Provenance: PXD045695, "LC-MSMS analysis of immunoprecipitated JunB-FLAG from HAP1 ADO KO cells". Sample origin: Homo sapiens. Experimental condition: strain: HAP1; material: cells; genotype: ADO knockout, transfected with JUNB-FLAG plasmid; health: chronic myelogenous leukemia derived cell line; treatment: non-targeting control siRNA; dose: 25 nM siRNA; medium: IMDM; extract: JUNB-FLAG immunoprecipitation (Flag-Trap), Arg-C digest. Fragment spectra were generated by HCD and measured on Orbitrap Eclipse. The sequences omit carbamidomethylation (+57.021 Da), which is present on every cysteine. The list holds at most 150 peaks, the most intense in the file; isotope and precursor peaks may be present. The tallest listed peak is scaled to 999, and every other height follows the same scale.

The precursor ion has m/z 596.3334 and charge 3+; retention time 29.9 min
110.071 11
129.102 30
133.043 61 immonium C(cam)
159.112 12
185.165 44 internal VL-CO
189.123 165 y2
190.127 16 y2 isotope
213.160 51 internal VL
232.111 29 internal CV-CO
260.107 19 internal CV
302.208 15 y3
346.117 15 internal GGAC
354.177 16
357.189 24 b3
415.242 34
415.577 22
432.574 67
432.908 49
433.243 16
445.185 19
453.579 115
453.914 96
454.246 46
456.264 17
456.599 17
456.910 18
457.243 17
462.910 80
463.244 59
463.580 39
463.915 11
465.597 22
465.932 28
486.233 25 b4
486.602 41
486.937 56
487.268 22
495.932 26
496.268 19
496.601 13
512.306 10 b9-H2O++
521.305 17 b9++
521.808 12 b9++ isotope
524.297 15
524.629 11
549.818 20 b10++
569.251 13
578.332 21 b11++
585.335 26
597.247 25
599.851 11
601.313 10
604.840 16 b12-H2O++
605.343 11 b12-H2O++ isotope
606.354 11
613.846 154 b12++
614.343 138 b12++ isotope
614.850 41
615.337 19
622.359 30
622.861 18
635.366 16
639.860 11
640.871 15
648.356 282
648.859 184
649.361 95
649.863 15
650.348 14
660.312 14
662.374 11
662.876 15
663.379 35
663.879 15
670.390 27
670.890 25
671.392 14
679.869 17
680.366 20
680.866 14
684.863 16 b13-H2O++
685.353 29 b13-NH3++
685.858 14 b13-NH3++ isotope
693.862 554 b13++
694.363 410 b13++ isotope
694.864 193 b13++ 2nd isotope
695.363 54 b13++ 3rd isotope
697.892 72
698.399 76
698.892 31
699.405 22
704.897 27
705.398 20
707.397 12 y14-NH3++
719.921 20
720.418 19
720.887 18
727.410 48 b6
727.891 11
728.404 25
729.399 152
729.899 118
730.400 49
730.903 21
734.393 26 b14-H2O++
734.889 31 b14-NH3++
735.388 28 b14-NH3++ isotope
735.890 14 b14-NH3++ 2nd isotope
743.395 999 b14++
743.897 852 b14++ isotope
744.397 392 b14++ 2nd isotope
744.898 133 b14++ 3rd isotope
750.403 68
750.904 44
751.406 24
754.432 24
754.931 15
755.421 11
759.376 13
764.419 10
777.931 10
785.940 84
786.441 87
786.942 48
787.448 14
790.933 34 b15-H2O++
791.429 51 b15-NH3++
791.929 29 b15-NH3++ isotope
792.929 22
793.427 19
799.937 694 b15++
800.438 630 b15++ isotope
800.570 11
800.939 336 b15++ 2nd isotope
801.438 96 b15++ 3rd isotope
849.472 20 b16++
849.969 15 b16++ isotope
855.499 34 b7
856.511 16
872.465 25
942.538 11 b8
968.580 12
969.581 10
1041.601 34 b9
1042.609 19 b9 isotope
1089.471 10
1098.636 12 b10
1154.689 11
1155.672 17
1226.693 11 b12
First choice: RAEEKIKSVGGACVLVA - 99%
Share of listed intensity explained: 66% | Bond coverage: 13 of 16 | From protein: Large ribosomal subunit protein uL15 (RPL27A, P46776) | Stretches of unproven order: R1-E3, K5-I6